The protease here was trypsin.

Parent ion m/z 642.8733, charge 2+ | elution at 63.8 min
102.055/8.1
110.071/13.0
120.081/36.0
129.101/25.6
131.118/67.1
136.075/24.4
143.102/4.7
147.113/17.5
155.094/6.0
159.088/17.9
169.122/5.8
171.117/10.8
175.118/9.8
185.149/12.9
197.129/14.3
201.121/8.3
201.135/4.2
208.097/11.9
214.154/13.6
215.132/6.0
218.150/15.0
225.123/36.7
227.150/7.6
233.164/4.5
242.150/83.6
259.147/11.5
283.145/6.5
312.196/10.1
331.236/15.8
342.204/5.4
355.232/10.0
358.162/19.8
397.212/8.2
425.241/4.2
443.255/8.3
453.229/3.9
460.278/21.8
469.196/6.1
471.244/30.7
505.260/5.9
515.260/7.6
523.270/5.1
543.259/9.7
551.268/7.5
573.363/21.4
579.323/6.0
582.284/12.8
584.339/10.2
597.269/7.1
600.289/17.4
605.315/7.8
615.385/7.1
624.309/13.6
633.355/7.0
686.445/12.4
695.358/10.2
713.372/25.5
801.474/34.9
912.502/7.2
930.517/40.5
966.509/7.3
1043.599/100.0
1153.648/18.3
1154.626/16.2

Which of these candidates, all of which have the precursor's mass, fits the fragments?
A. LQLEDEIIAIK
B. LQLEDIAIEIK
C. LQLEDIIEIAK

The answer is LQLEDIIEIAK, option C. Matched b and y ions: 8 for A, 8 for B and 11 for C.

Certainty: confident
Annotated peaks:
* 147.113 = y1
* 218.150 = y2
* 331.236 = y3
* 460.278 = y4
* 573.363 = y5
* 686.445 = y6
* 801.474 = y7
* 930.517 = y8
* 1043.599 = y9
* 242.150 = b2
* 355.232 = b3
* 129.101 = y1-18
* 201.121 = y2-17
* 443.255 = y4-17
* 912.502 = y8-18
* 1153.648 = y10-18
* 1154.626 = y10-17
* 225.123 = b2-17
* 582.284 = b5-17
* 695.358 = b6-17
* 214.154 = a2
* 342.204 = int. DII
* 358.162 = int. LED
* 471.244 = int. LEDI
* 102.055 = imm E